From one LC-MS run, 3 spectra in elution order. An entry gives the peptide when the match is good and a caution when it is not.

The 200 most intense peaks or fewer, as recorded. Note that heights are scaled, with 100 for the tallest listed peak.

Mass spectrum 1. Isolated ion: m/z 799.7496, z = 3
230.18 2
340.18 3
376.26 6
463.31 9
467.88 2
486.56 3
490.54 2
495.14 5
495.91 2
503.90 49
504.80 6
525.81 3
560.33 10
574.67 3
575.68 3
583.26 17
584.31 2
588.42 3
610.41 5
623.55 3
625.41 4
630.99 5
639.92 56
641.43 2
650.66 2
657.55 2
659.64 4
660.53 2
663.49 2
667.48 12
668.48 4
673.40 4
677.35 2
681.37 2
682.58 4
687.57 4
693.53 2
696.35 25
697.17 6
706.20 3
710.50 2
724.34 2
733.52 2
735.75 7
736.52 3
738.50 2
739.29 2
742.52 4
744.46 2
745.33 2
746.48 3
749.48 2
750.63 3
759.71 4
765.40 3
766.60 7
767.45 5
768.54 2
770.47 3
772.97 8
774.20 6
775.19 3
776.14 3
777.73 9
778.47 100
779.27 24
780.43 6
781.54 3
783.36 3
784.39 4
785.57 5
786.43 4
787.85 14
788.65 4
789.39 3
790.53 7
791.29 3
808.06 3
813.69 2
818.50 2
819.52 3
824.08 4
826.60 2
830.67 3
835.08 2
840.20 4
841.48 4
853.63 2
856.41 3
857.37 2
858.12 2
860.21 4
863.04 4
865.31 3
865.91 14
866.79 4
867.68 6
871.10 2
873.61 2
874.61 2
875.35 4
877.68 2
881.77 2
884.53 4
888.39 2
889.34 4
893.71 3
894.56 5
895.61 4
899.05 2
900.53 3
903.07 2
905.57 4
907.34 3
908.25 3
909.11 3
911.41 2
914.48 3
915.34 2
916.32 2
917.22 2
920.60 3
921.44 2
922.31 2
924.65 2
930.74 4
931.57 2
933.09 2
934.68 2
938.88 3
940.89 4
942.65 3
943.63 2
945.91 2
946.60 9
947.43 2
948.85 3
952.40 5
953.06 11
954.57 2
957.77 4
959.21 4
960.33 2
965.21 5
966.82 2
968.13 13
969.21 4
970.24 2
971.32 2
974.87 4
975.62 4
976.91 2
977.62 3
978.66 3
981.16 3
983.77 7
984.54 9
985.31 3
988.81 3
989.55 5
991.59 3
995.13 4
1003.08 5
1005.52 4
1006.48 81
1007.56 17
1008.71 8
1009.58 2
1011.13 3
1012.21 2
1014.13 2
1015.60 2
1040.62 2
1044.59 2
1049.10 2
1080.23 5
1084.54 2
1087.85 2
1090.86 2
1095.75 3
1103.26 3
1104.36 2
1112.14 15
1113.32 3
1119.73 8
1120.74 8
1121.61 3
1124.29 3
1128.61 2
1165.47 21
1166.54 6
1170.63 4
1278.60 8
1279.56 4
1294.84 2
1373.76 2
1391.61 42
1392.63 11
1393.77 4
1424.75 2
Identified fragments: 376.26 y1 +K[+229.1629], 463.31 y2 +S, 610.41 y3 +F, 667.48 y4 +G, 1006.48 y7 +PNQ, 503.90 y7²⁺, 1119.73 y8 +L, 560.33 y8²⁺, 1165.47 b8, 583.26 b8²⁺, 1278.60 b9 +L, 639.92 b9²⁺, 1391.61 b10 +L, 696.35 b10²⁺, 865.91 b13²⁺ +PNQ, 968.13 b15²⁺ +GF, 778.47 y5-NH3, 668.48 y4 13C, 779.27 y5-NH3 13C, 1007.56 y7 13C, 1166.54 b8 13C, 1279.56 b9 13C, 1392.63 b10 13C
Top candidate: [+229.1629]-VSENDFEDLLPNQGFSK[+229.1629]
Assignment confidence: 95%
Competing matches: none
PTMs: a TMT 6/10/11-plex tag on the N-terminus and a TMT 6/10/11-plex tag on K17
Calculated monoisotopic mass: 2396.2266 Da
Precursor mass error: +0.2 ppm
Cleavages seen: 7 of 16
Order not shown by the fragments: V1-D8, P11-Q13

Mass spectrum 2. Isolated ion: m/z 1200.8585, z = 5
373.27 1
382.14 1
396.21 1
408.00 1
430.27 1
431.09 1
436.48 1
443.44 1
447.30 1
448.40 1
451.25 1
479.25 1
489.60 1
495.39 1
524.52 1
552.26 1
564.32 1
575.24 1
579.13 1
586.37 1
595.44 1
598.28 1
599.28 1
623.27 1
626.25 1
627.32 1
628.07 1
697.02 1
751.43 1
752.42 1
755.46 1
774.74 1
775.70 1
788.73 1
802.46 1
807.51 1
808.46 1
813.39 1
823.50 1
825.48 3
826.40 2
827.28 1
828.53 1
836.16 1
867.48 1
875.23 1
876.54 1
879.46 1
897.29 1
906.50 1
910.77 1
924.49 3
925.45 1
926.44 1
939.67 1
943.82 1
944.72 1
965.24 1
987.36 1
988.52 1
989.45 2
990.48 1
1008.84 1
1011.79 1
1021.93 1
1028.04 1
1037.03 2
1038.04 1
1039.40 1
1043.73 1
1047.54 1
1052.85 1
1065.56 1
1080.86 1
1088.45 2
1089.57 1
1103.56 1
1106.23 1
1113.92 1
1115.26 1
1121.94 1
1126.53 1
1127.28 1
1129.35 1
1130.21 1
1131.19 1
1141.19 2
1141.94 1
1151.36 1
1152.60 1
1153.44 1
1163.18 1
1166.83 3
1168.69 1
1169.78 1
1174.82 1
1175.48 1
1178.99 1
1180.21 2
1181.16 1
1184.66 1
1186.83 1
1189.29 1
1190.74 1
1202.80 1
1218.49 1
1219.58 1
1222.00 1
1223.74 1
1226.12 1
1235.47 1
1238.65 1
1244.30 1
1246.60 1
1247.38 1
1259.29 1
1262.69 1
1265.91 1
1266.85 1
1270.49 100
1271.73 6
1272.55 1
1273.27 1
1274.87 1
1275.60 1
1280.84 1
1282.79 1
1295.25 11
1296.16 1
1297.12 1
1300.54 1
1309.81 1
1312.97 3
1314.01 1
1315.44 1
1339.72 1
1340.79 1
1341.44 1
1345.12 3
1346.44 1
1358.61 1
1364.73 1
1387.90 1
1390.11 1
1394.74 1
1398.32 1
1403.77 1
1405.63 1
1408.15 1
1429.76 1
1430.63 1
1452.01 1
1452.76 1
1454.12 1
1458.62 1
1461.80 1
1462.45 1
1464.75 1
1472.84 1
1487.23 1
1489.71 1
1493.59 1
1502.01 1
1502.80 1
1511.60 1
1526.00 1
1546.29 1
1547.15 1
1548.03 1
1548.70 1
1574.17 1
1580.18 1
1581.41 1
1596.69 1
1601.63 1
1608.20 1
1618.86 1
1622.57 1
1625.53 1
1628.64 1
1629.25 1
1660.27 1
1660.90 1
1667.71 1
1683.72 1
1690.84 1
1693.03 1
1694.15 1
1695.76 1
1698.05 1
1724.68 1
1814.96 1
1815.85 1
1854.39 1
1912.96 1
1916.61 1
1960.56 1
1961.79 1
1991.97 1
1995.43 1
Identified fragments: none made
Top candidate: unknown

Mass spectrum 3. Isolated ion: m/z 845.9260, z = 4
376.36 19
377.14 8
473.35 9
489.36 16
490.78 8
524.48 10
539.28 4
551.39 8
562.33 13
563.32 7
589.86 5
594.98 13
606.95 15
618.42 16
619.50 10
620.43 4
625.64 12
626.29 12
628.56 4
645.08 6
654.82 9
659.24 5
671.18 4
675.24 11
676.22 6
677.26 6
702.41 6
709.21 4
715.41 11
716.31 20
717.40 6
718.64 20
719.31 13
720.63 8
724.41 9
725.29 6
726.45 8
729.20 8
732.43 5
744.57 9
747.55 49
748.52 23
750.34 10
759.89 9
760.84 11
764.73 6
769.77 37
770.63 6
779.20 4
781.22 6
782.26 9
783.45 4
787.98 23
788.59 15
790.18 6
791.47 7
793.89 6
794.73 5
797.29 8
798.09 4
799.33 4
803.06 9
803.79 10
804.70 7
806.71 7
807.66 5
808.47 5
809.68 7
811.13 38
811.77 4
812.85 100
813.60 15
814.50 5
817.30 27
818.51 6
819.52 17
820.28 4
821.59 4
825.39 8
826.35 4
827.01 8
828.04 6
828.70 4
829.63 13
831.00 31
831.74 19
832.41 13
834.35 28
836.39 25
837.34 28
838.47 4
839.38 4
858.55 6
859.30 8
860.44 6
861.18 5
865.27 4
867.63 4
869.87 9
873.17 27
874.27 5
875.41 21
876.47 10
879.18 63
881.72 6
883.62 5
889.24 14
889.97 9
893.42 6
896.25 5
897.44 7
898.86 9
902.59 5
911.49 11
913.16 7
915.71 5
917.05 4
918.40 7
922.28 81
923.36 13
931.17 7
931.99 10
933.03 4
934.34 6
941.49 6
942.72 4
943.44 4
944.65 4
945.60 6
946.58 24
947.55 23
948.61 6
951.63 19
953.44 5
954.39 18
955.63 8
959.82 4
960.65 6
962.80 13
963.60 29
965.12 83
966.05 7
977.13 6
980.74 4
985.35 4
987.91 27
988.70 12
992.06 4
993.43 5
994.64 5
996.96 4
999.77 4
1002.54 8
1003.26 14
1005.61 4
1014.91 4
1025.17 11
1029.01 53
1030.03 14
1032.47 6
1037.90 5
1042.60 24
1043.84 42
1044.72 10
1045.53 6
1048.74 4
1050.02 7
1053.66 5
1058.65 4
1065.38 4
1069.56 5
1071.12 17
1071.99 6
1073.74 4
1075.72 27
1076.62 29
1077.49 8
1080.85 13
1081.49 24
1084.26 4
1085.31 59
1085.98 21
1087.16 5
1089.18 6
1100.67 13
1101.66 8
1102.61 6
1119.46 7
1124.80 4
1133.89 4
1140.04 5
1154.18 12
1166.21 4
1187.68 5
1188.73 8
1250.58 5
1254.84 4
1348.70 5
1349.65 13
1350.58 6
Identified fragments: 376.36 y1 +K[+229.1629], 489.36 y2 +L, 618.42 y3 +E, 747.55 y4 +E, 875.41 y5 +Q, 946.58 y6 +A, 1075.72 y7 +E, 729.20 y10²⁺ +MLH, 716.31 b4, 1073.74 b5 +K[+229.1629], 898.86 b10²⁺, 1085.31 b13²⁺ +EML, 769.77 b14³⁺ +H, 812.85 b15³⁺ +E, 879.18 b17³⁺ +AQ, 965.12 b19³⁺ +EE, 717.40 b4 13C, 748.52 y4 13C, 876.47 y5 13C
Top candidate: [+229.1629]-ELEDK[+229.1629]YAEC[+125.0477]MEMLHEAQEELK[+229.1629]
Assignment confidence: 98%
Competing matches: none
PTMs: a TMT 6/10/11-plex tag on the N-terminus, a TMT 6/10/11-plex tag on K5, N-ethylmaleimide on C9 and a TMT 6/10/11-plex tag on K21
Calculated monoisotopic mass: 3379.6595 Da
Precursor mass error: +4.6 ppm
Cleavages seen: 12 of 20
Order not shown by the fragments: E1-D4, Y6-M10, M12-L13

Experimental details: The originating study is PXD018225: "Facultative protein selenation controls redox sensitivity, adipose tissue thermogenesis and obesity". The biological source of the sample is Mus musculus. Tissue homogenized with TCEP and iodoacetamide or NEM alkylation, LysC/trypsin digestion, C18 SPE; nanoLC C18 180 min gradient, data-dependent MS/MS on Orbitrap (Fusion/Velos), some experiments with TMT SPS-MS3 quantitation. Enzymatic digestion was performed using trypsin. The fragmentation method was CID, and the measurements were made on LTQ Orbitrap Velos. Expect fragment mass errors of up to 0.5 m/z.